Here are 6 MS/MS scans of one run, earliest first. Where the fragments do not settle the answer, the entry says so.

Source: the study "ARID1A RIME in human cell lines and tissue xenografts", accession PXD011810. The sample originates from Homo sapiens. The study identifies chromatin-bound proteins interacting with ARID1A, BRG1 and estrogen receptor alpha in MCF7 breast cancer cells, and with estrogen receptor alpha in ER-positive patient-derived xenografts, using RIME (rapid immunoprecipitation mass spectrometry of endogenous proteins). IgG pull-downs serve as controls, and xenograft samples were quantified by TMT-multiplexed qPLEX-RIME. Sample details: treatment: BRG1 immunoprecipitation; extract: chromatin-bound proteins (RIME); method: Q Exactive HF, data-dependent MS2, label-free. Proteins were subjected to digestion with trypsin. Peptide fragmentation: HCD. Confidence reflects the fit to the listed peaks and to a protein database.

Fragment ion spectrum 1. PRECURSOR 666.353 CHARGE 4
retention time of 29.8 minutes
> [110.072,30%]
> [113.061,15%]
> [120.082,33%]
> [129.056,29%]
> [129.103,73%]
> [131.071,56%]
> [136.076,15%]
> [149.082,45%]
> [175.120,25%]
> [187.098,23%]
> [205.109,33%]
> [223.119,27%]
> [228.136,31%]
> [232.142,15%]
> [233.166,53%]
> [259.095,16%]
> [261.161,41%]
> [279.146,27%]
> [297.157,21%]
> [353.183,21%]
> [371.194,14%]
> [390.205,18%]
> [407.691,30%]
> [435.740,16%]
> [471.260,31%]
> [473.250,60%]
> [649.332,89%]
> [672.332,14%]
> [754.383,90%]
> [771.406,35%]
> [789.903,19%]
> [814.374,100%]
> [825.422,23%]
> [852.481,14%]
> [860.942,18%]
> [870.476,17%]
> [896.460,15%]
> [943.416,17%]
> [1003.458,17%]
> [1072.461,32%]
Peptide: AGAADKSAVVAAAAPASVADDTPPPERR with an M+1 precursor (highly likely)
Fragment assignments:
> [110.072,30%] (?)
> [113.061,15%] (?)
> [120.082,33%] (?)
> [129.056,29%] (?)
> [129.103,73%] (?)
> [131.071,56%] (?)
> [136.076,15%] (?)
> [149.082,45%] (?)
> [175.120,25%] (y1)
> [187.098,23%] (?)
> [205.109,33%] (?)
> [223.119,27%] (?)
> [228.136,31%] (?)
> [232.142,15%] (?)
> [233.166,53%] (?)
> [259.095,16%] (?)
> [261.161,41%] (?)
> [279.146,27%] (?)
> [297.157,21%] (?)
> [353.183,21%] (?)
> [371.194,14%] (?)
> [390.205,18%] (?)
> [407.691,30%] (?)
> [435.740,16%] (b10²⁺)
> [471.260,31%] (b11²⁺)
> [473.250,60%] (?)
> [649.332,89%] (?)
> [672.332,14%] (b8)
> [754.383,90%] (y14²⁺)
> [771.406,35%] (b9)
> [789.903,19%] (y15²⁺)
> [814.374,100%] (?)
> [825.422,23%] (y16²⁺)
> [852.481,14%] (y7)
> [860.942,18%] (y17²⁺)
> [870.476,17%] (b10)
> [896.460,15%] (y18²⁺)
> [943.416,17%] (?)
> [1003.458,17%] (?)
> [1072.461,32%] (?)

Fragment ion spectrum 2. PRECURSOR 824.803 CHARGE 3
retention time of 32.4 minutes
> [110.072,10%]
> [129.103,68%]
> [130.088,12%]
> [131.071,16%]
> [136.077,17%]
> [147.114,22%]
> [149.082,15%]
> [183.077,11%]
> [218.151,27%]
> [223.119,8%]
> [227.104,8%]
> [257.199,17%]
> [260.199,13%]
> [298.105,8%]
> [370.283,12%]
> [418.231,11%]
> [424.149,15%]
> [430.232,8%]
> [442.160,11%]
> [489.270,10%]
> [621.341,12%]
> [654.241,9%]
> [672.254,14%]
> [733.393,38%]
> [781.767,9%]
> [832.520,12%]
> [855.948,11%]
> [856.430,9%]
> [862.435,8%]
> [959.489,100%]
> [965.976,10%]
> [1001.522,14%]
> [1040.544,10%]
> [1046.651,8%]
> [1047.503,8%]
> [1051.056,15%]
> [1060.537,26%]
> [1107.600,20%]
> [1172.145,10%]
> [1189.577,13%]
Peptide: KKIVASSHDHGYTTLATSVTLLK with an M+2 precursor (highly likely)
Fragment assignments:
> [110.072,10%] (imm(H))
> [129.103,68%] (b2²⁺)
> [130.088,12%] (y1-NH3)
> [131.071,16%] (?)
> [136.077,17%] (imm(Y))
> [147.114,22%] (y1)
> [149.082,15%] (?)
> [183.077,11%] (?)
> [218.151,27%] (?)
> [223.119,8%] (?)
> [227.104,8%] (?)
> [257.199,17%] (b2)
> [260.199,13%] (y2)
> [298.105,8%] (?)
> [370.283,12%] (b3)
> [418.231,11%] (?)
> [424.149,15%] (?)
> [430.232,8%] (?)
> [442.160,11%] (?)
> [489.270,10%] (?)
> [621.341,12%] (?)
> [654.241,9%] (?)
> [672.254,14%] (?)
> [733.393,38%] (?)
> [781.767,9%] (?)
> [832.520,12%] (y8)
> [855.948,11%] (?)
> [856.430,9%] (?)
> [862.435,8%] (?)
> [959.489,100%] (?)
> [965.976,10%] (?)
> [1001.522,14%] (y19²⁺)
> [1040.544,10%] (b20-H2O²⁺)
> [1046.651,8%] (y10)
> [1047.503,8%] (?)
> [1051.056,15%] (y20²⁺)
> [1060.537,26%] (?)
> [1107.600,20%] (y21²⁺)
> [1172.145,10%] (?)
> [1189.577,13%] (?)

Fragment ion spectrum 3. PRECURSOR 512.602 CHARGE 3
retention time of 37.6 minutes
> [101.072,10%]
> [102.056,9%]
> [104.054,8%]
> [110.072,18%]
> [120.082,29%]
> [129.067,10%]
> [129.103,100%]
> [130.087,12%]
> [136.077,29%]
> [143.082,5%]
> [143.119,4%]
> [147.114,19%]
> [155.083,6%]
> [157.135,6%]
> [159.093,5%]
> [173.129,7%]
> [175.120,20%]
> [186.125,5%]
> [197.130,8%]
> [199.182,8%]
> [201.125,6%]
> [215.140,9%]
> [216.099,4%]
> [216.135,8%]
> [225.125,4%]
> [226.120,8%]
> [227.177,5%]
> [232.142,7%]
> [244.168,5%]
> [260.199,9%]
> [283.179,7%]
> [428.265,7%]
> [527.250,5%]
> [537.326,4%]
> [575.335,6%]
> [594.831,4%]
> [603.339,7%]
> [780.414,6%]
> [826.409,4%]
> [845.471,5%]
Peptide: AGSMSKQELDDILK with an M+1 precursor (almost certain)
Fragment assignments:
> [101.072,10%] (a2)
> [102.056,9%] (imm(E))
> [104.054,8%] (imm(M))
> [110.072,18%] (?)
> [120.082,29%] (?)
> [129.067,10%] (b2)
> [129.103,100%] (y1-H2O)
> [130.087,12%] (y1-NH3)
> [136.077,29%] (?)
> [143.082,5%] (?)
> [143.119,4%] (?)
> [147.114,19%] (y1)
> [155.083,6%] (?)
> [157.135,6%] (?)
> [159.093,5%] (?)
> [173.129,7%] (?)
> [175.120,20%] (?)
> [186.125,5%] (?)
> [197.130,8%] (?)
> [199.182,8%] (?)
> [201.125,6%] (?)
> [215.140,9%] (?)
> [216.099,4%] (b3)
> [216.135,8%] (?)
> [225.125,4%] (?)
> [226.120,8%] (?)
> [227.177,5%] (?)
> [232.142,7%] (?)
> [244.168,5%] (?)
> [260.199,9%] (y2)
> [283.179,7%] (?)
> [428.265,7%] (?)
> [527.250,5%] (?)
> [537.326,4%] (?)
> [575.335,6%] (?)
> [594.831,4%] (y10²⁺)
> [603.339,7%] (y5)
> [780.414,6%] (?)
> [826.409,4%] (?)
> [845.471,5%] (y7)

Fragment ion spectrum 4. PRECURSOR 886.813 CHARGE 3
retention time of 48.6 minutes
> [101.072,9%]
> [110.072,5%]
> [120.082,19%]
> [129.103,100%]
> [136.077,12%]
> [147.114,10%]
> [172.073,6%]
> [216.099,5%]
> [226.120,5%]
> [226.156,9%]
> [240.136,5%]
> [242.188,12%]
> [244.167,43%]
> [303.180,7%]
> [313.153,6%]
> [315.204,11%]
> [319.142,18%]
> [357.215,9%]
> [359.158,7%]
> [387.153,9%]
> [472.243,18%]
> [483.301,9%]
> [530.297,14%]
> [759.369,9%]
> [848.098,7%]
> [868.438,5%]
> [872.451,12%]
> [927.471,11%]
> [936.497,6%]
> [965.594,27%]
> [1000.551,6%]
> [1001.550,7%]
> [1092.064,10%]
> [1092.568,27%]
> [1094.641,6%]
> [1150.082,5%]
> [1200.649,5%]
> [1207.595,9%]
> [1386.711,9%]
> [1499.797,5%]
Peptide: ASGMALLHQIQGN(deam)ELEPLNRPQLK (less likely) or ASGMALLHQIQGNELEPLNRPQLK with an M+1 precursor (less likely) or ASGMALLHQ(deam)IQGNELEPLNRPQLK (less likely) or ASGMALLHQIQ(deam)GNELEPLNRPQLK (less likely)
Fragment assignments (top candidate):
> [101.072,9%] (imm(Q))
> [110.072,5%] (imm(H))
> [120.082,19%] (?)
> [129.103,100%] (y1-H2O)
> [136.077,12%] (?)
> [147.114,10%] (y1)
> [172.073,6%] (?)
> [216.099,5%] (b3)
> [226.120,5%] (?)
> [226.156,9%] (?)
> [240.136,5%] (?)
> [242.188,12%] (y2-H2O)
> [244.167,43%] (?)
> [303.180,7%] (?)
> [313.153,6%] (?)
> [315.204,11%] (?)
> [319.142,18%] (?)
> [357.215,9%] (?)
> [359.158,7%] (?)
> [387.153,9%] (?)
> [472.243,18%] (?)
> [483.301,9%] (y8²⁺)
> [530.297,14%] (?)
> [759.369,9%] (?)
> [848.098,7%] (?)
> [868.438,5%] (?)
> [872.451,12%] (?)
> [927.471,11%] (?)
> [936.497,6%] (?)
> [965.594,27%] (y8)
> [1000.551,6%] (?)
> [1001.550,7%] (?)
> [1092.064,10%] (?)
> [1092.568,27%] (?)
> [1094.641,6%] (y9)
> [1150.082,5%] (?)
> [1200.649,5%] (?)
> [1207.595,9%] (?)
> [1386.711,9%] (?)
> [1499.797,5%] (?)

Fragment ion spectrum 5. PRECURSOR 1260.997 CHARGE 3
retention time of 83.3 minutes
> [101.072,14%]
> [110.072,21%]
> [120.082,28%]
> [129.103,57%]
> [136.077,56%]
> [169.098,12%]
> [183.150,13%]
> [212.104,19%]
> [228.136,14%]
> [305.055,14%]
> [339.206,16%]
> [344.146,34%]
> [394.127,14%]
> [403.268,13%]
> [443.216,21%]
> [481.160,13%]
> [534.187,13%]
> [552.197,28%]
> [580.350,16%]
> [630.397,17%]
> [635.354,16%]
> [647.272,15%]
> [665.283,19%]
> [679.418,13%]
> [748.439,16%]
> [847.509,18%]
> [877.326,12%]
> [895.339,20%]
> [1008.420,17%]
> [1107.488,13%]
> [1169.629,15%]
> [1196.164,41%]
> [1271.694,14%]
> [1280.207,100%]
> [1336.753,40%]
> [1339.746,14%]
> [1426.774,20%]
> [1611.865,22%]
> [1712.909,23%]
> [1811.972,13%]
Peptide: ASYDDIDDLVIPAPIQQLVTGQSGLFTQYNIQKK with an M+2 precursor (highly likely)
Fragment assignments:
> [101.072,14%] (imm(Q))
> [110.072,21%] (?)
> [120.082,28%] (imm(F))
> [129.103,57%] (y1-H2O)
> [136.077,56%] (imm(Y))
> [169.098,12%] (PA internal)
> [183.150,13%] (?)
> [212.104,19%] (?)
> [228.136,14%] (NI internal)
> [305.055,14%] (?)
> [339.206,16%] (PIQ internal)
> [344.146,34%] (DDI internal)
> [394.127,14%] (YDD internal)
> [403.268,13%] (y3)
> [443.216,21%] (DDLV internal)
> [481.160,13%] (SYDD internal)
> [534.187,13%] (b5-H2O)
> [552.197,28%] (b5)
> [580.350,16%] (PIQQL internal)
> [630.397,17%] (y5)
> [635.354,16%] (PAPIQQ internal)
> [647.272,15%] (b6-H2O)
> [665.283,19%] (b6)
> [679.418,13%] (PIQQLV internal)
> [748.439,16%] (?)
> [847.509,18%] (?)
> [877.326,12%] (b8-H2O)
> [895.339,20%] (b8)
> [1008.420,17%] (b9)
> [1107.488,13%] (b10)
> [1169.629,15%] (y9)
> [1196.164,41%] (y21²⁺)
> [1271.694,14%] (y23-NH3²⁺)
> [1280.207,100%] (y23²⁺)
> [1336.753,40%] (y24²⁺)
> [1339.746,14%] (y11)
> [1426.774,20%] (y12)
> [1611.865,22%] (y14)
> [1712.909,23%] (y15)
> [1811.972,13%] (y16)

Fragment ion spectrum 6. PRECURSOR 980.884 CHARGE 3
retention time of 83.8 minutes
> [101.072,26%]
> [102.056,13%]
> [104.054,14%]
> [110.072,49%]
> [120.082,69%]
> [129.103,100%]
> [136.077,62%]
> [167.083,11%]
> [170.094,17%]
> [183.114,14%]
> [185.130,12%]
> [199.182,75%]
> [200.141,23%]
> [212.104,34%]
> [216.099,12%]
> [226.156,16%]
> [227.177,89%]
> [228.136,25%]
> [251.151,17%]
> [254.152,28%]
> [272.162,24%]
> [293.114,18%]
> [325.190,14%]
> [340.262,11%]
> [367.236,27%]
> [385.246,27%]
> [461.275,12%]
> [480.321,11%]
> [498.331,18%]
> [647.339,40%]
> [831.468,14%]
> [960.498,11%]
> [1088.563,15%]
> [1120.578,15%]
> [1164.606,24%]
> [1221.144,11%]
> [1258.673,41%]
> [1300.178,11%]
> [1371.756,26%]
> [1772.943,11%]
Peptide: LLLSALAQEDLASEILGLQEAIGEKADK with an M+2 precursor (highly likely)
Fragment assignments:
> [101.072,26%] (imm(Q))
> [102.056,13%] (imm(E))
> [104.054,14%] (?)
> [110.072,49%] (?)
> [120.082,69%] (?)
> [129.103,100%] (y1-H2O)
> [136.077,62%] (?)
> [167.083,11%] (?)
> [170.094,17%] (?)
> [183.114,14%] (?)
> [185.130,12%] (?)
> [199.182,75%] (a2)
> [200.141,23%] (?)
> [212.104,34%] (?)
> [216.099,12%] (?)
> [226.156,16%] (?)
> [227.177,89%] (b2)
> [228.136,25%] (?)
> [251.151,17%] (?)
> [254.152,28%] (LSA-H2O internal)
> [272.162,24%] (LSA internal)
> [293.114,18%] (?)
> [325.190,14%] (?)
> [340.262,11%] (b3)
> [367.236,27%] (?)
> [385.246,27%] (LLSA internal)
> [461.275,12%] (y4)
> [480.321,11%] (b5-H2O)
> [498.331,18%] (b5)
> [647.339,40%] (y6)
> [831.468,14%] (y8)
> [960.498,11%] (y9)
> [1088.563,15%] (y10)
> [1120.578,15%] (y21-NH3²⁺)
> [1164.606,24%] (y22²⁺)
> [1221.144,11%] (y23²⁺)
> [1258.673,41%] (y12)
> [1300.178,11%] (y25²⁺)
> [1371.756,26%] (y13)
> [1772.943,11%] (?)